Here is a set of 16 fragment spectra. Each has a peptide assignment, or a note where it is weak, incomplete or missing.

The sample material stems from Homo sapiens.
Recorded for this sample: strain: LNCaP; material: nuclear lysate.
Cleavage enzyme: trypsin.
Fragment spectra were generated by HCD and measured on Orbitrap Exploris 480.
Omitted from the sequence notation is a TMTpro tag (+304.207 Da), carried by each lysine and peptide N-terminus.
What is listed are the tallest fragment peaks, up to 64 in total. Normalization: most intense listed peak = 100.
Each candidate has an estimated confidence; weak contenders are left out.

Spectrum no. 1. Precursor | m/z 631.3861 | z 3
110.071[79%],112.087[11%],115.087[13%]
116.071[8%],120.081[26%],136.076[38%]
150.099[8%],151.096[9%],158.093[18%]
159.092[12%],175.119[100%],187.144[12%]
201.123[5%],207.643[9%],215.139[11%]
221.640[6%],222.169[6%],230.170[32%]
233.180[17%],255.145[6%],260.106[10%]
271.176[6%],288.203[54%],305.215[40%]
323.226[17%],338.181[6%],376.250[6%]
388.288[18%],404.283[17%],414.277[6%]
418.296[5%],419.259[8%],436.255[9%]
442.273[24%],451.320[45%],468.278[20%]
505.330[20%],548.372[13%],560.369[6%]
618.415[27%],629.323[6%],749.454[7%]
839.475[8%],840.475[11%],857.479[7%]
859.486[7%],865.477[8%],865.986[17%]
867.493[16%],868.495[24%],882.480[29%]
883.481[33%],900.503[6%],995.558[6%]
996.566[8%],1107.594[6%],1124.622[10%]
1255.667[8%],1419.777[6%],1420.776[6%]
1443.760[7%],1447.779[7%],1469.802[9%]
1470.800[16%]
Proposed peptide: none found
Neutral mass: 1891.136 Da

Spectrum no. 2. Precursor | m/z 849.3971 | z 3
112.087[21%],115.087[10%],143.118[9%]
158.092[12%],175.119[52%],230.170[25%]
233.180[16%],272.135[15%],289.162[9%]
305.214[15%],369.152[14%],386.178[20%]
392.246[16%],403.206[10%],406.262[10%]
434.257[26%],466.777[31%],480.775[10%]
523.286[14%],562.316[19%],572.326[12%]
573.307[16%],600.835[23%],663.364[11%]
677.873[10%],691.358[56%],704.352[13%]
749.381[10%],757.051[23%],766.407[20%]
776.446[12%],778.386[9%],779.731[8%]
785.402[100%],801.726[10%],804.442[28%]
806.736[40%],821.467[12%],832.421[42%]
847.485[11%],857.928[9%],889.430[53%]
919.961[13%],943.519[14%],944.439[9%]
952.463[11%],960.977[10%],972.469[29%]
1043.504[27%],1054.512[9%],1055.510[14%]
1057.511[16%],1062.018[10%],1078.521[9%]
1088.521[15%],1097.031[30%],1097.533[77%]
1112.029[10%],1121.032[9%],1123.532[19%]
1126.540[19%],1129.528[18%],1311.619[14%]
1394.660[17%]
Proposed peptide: no reliable match
Neutral mass: 2545.169 Da

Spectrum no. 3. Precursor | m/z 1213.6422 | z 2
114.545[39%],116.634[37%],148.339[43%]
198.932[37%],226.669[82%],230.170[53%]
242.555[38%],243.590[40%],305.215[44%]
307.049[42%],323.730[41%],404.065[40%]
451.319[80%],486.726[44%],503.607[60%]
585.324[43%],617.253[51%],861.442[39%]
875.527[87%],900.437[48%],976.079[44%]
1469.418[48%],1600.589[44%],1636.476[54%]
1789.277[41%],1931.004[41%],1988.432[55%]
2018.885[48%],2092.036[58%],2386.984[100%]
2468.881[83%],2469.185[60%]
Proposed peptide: none found
Neutral mass: 2425.270 Da

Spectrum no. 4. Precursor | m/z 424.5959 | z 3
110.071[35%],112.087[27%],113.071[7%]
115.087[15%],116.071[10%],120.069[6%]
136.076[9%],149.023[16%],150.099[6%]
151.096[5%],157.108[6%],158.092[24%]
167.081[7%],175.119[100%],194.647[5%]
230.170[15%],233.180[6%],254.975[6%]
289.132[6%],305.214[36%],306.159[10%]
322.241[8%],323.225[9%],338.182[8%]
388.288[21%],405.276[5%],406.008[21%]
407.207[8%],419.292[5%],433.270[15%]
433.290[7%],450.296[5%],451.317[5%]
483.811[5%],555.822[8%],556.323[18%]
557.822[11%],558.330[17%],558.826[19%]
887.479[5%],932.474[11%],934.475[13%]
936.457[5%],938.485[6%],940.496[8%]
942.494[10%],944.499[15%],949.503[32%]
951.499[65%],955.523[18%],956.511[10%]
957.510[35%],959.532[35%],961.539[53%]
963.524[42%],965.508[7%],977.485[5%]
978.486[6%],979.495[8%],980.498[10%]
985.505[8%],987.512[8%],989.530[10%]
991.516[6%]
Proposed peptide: no peptide assigned
Neutral mass: 1270.766 Da

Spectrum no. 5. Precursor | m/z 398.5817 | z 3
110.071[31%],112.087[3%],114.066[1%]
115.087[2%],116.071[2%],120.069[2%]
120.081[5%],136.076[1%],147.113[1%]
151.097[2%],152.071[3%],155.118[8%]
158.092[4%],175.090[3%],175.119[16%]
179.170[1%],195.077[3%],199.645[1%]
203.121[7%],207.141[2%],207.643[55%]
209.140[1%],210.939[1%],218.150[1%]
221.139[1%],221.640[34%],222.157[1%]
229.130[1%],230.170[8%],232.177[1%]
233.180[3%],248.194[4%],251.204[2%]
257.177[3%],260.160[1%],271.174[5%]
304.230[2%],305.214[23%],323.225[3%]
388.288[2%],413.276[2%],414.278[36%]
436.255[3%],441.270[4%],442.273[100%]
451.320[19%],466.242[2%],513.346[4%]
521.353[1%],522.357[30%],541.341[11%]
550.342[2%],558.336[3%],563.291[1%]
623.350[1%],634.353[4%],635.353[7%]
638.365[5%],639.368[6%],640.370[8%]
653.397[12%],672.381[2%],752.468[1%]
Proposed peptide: unknown
Neutral mass: 1192.723 Da

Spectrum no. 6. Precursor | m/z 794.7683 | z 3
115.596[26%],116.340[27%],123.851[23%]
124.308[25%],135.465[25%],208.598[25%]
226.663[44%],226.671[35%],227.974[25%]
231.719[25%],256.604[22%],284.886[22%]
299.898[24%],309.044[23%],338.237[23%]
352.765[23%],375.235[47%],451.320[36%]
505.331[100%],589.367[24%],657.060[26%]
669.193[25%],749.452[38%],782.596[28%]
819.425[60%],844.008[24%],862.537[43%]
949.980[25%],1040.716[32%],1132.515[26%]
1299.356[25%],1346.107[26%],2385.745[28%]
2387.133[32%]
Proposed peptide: not identified
Neutral mass: 2381.283 Da

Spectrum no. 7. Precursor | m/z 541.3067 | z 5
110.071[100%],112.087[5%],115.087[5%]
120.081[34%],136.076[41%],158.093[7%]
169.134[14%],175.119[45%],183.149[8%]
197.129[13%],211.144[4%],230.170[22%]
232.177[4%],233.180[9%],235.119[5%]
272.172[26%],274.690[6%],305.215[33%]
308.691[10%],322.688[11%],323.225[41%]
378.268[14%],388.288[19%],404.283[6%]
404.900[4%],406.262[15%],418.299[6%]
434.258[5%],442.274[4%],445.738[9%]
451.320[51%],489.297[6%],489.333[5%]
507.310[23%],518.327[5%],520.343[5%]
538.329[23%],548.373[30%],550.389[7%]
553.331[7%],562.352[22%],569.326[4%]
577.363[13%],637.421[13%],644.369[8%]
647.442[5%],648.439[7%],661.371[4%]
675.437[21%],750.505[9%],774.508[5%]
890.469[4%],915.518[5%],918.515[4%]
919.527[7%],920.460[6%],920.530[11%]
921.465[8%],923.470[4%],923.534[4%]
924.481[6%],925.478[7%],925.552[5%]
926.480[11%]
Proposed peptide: not identified
Neutral mass: 2701.497 Da

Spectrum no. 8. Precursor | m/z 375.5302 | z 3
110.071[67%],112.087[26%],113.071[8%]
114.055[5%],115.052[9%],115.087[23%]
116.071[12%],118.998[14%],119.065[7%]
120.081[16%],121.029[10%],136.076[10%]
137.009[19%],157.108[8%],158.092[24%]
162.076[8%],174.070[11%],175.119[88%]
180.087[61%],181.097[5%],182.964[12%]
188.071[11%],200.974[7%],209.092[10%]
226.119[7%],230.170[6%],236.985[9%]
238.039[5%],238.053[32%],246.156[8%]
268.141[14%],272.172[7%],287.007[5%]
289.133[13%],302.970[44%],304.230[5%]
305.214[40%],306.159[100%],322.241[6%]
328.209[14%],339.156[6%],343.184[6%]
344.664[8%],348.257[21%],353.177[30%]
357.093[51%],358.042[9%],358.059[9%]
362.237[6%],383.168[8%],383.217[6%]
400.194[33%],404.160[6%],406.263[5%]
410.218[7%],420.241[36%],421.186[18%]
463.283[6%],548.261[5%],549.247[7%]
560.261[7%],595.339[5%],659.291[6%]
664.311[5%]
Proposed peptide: no reliable match
Neutral mass: 1123.569 Da

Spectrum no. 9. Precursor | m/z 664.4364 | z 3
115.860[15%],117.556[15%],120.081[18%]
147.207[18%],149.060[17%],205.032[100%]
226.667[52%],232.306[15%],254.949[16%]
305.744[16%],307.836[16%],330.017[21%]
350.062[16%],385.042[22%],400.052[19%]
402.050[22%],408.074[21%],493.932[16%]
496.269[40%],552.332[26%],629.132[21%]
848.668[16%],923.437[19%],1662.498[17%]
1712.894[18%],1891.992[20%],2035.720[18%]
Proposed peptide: none found
Neutral mass: 1990.287 Da

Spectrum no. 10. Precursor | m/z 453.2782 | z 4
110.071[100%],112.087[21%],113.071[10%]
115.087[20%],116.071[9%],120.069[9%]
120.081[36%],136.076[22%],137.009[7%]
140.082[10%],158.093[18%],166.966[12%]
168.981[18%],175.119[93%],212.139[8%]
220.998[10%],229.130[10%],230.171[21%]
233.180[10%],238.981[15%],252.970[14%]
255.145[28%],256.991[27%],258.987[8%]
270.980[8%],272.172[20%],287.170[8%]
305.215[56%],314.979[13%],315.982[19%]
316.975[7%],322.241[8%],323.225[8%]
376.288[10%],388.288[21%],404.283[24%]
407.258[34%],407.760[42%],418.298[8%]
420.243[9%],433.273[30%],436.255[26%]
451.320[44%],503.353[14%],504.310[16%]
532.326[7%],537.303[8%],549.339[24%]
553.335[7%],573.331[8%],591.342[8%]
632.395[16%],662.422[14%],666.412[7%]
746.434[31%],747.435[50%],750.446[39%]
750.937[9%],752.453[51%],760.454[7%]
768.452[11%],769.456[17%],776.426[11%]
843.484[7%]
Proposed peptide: none found
Neutral mass: 1809.084 Da

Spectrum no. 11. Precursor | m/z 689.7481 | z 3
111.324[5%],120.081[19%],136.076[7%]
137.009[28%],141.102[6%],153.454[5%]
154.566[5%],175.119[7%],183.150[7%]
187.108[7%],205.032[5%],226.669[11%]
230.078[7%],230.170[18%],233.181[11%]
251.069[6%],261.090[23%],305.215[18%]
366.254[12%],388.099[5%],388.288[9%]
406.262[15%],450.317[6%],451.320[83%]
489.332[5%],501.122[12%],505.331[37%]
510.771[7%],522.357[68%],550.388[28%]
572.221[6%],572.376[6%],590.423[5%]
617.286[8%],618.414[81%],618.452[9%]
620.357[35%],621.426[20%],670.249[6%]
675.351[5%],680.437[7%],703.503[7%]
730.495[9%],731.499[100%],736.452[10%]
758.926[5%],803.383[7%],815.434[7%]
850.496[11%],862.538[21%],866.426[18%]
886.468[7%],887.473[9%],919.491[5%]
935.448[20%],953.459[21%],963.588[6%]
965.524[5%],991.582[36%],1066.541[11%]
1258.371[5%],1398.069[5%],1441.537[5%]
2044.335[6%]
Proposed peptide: not identified
Neutral mass: 2066.222 Da

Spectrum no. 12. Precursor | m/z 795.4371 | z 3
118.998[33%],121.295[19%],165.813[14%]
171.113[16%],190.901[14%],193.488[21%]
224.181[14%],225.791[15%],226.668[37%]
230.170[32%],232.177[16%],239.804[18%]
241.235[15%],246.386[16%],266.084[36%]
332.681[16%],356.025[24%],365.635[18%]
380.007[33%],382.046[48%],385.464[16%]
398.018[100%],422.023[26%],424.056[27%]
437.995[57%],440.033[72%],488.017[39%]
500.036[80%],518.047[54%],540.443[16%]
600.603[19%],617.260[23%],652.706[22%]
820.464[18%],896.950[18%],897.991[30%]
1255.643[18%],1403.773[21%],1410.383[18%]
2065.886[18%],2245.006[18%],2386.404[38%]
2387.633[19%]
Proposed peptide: unassigned
Neutral mass: 2383.289 Da

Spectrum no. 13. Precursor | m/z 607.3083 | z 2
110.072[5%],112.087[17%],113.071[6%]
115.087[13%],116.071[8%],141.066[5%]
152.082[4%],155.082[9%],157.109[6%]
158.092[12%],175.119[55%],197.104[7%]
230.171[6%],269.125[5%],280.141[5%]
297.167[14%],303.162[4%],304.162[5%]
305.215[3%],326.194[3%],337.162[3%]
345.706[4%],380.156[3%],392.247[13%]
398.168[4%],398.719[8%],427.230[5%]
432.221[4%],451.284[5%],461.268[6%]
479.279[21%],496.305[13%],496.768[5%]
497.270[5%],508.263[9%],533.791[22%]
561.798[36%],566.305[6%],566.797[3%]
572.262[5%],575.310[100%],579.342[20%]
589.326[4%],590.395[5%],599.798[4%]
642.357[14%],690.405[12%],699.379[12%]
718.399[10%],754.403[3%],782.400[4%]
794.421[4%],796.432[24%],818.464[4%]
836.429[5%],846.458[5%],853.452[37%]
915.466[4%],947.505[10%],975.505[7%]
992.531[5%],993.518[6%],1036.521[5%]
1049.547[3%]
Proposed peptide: SSSLDMNR, probability 65%
Neutral mass: 1212.602 Da
Interpreted peaks: 112.087 (immonium R-17) | 157.109 (y1-18) | 158.092 (y1-17) | 175.119 (y1) | 305.215 (cleaved tag) | 392.247 (b1) | 451.284 (a2) | 461.268 (b2-18) | 479.279 (b2) | 566.305 (b3) | 794.421 (b5)

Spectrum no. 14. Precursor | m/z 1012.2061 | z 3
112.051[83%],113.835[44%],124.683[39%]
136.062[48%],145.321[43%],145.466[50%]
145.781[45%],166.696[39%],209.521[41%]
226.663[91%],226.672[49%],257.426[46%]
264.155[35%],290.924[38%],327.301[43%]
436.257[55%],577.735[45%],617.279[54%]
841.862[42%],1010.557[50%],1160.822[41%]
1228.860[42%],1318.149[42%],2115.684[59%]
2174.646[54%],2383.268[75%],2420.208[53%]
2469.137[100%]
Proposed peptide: no peptide assigned
Neutral mass: 3033.596 Da

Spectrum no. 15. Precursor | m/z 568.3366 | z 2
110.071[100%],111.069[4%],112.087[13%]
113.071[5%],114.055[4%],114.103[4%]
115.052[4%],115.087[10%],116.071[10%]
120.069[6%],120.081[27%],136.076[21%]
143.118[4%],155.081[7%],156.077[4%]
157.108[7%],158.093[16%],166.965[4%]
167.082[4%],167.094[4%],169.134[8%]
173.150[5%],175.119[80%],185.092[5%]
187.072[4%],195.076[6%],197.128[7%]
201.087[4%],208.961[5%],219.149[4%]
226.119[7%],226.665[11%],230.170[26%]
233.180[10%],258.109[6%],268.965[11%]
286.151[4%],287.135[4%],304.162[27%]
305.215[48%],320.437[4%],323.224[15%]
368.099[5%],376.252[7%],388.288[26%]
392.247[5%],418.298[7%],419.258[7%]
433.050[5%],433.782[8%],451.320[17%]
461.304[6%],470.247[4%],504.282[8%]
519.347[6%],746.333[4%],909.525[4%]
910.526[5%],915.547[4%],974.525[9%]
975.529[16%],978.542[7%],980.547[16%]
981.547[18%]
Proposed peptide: unknown
Neutral mass: 1134.659 Da

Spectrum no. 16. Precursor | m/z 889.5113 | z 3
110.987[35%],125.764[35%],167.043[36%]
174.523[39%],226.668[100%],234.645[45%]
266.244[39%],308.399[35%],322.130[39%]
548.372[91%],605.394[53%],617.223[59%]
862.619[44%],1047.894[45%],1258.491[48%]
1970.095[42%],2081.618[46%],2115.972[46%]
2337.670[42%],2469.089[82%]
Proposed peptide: unknown
Neutral mass: 2665.512 Da